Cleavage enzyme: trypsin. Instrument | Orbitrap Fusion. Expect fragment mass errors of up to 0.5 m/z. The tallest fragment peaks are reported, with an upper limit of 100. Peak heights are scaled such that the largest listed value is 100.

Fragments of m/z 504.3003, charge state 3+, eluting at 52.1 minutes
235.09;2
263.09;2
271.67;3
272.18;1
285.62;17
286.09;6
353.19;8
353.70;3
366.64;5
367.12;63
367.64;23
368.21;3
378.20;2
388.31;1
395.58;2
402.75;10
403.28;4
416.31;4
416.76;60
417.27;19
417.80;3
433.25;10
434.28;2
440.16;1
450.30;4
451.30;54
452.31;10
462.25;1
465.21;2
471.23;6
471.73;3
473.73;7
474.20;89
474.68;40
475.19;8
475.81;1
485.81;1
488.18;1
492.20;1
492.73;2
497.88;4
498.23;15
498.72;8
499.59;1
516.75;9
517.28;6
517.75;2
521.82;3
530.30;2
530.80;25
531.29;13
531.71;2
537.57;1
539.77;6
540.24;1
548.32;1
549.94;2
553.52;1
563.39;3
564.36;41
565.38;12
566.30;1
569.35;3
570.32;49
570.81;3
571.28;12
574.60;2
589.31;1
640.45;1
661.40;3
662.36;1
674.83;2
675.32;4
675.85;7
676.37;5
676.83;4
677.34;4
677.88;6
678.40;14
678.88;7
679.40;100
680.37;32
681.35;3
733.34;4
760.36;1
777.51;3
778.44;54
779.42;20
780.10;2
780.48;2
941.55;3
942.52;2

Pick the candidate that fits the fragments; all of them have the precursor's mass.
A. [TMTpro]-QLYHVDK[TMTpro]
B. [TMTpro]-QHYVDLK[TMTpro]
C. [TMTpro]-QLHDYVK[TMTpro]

(B)
Per candidate, the matched b and y ions number 6 for A, 15 for B and 5 for C.

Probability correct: 99%
Peak labels: y1 +K[TMTpro] at 451.30, y2 +L at 564.36, y3 +D at 679.40, y4 +V at 778.44, y5 +Y at 941.55, y5^2+ at 471.23, y6^2+ +H at 539.77, b1 +[TMTpro]-Q at 433.25, b2 +H at 570.32, b2^2+ at 285.62, b3 +Y at 733.34, b3^2+ at 367.12, b4^2+ +V at 416.76, b5^2+ +D at 474.20, y3-H2O at 661.40, b6^2+ or y6-H2O^2+ at 530.80, precursor-H2O^3+ at 498.23, b1 13C at 434.28, y1 13C at 452.31, y2 13C at 565.38, y3-H2O 13C at 662.36, y3 13C at 680.37, y4 13C at 779.42